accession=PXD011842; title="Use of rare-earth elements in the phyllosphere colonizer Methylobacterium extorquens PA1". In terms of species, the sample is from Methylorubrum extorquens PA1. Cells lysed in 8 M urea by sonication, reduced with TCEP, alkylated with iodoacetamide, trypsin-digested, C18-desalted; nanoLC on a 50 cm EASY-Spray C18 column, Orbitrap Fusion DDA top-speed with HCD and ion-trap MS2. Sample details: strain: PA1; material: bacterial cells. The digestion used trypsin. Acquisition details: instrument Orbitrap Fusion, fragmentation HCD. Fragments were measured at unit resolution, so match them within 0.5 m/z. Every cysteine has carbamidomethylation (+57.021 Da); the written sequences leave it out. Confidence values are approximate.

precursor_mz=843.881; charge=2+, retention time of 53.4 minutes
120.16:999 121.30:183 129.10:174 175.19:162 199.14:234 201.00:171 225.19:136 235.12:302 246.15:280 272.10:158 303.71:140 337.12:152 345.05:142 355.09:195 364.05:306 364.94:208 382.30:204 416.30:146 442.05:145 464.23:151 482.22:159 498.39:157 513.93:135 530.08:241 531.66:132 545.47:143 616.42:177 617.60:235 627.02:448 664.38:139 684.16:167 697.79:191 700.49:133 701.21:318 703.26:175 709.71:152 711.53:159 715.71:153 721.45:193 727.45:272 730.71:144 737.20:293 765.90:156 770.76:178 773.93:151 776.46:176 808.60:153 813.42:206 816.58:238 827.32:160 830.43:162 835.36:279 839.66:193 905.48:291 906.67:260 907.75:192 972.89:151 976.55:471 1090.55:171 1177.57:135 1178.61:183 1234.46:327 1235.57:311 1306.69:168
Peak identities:
y1 +R	175.19
y2 +A	246.15
y3 +V	345.05
y4 +A	416.30
y5 +E	545.47
y6 +A	616.42
y7 +C	776.46
y8 +E	905.48
y9 +A	976.55
y10 +N	1090.55
y11 +S	1177.57
y12 +G	1234.46
b2 +FS	235.12
b3 +F	382.30
b7	711.53
b3-H2O	364.05
a5	482.22
y12 isotope	1235.57
Peptide call: FSFAGSNAECAEAVAR
How sure: near certain, 99%
Other contenders: none in contention
Modifications: only the fixed ones
Elemental formula: C71H107N21O25S
Calculated monoisotopic mass: 1685.7468 Da
Backbone bonds with an ion: 14 of 15